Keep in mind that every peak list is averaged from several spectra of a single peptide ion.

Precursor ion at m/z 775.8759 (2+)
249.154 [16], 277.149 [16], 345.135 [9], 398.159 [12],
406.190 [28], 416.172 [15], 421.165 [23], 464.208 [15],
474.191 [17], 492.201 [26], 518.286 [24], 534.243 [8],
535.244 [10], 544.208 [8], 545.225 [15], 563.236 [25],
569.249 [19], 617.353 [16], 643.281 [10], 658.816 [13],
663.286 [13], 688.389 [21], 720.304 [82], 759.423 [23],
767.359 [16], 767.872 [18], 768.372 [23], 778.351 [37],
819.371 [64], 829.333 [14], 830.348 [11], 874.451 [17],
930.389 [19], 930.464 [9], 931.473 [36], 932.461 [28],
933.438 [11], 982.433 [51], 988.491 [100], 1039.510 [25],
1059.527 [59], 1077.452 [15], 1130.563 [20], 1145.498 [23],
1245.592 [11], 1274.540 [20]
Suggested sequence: FSADAAGGDAAVELTR
Probability: 99%
Chemical formula: C65H103N19O25
Theoretical neutral mass: 1549.7372 Da
Share of listed intensity explained: 47%
Bonds covered: 11 of 15
Order not fixed by the main ion series: F1-S2, E13-R16
Annotated peaks: 518.286 -> y4, 617.353 -> y5, 688.389 -> y6, 759.423 -> y7, 874.451 -> y8, 931.473 -> y9, 988.491 -> y10, 1059.527 -> y11, 1130.563 -> y12, 1245.592 -> y13, 658.816 -> y14²⁺, 421.165 -> b4, 492.201 -> b5, 563.236 -> b6, 474.191 -> b5-H2O, 545.225 -> b6-H2O, 464.208 -> a5, 535.244 -> a6, 345.135 -> int. SADA, 932.461 -> y9+i

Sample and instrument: Biological source: Zea mays. Fragmentation used: CID.